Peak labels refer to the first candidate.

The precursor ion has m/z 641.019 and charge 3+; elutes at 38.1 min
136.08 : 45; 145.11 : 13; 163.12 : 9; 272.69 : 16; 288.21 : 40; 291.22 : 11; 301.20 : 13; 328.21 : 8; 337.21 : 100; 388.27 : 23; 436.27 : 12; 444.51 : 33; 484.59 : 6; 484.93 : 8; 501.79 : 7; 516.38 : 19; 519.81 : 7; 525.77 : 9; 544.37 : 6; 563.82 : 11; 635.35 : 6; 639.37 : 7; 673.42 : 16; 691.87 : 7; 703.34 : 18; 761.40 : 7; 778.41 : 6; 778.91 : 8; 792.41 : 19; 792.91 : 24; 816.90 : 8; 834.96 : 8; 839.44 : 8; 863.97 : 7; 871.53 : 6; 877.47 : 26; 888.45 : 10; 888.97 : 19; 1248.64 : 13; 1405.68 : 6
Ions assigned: [(145.11, "tag ion"), (272.69, "y3++"), (291.22, "y1"), (328.21, "y4-H2O++"), (337.21, "y4++"), (388.27, "y2"), (436.27, "b5++"), (501.79, "b6++"), (516.38, "b2"), (525.77, "y7++"), (635.35, "precursor-NH3+++"), (673.42, "y4"), (703.34, "y10++"), (839.44, "y11++"), (871.53, "b5"), (1248.64, "b8"), (1405.68, "y10")]
Suggested sequence: (itraq4)-VK(itraq4)PEEMMDERPK(itraq4) [99%]
Modifications: an iTRAQ 4-plex tag on the N-terminus, an iTRAQ 4-plex tag on K2 and an iTRAQ 4-plex tag on K12
Chemical formula: C74[13C]9H141N20[15N]3O24S2
Calculated mass: 1920.0174 Da
Intensity explained: 47%
Protein: Apoptotic chromatin condensation inducer in the nucleus (ACIN1, Q9UKV3)
Residues: 314-325
Precursor neutral mass: 1920.035 Da
Order not fixed by the main ion series: P3-E5, M7-D8

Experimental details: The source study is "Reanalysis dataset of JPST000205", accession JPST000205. Origin (species): Homo sapiens. The sample: strain: HCT116; material: cells; health: colorectal cancer; itraq mix: metastatic clone (116, 117) vs non-metastatic parent clone (114, 115). Digestion was done with trypsin. The measurements were made on LTQ Orbitrap Velos.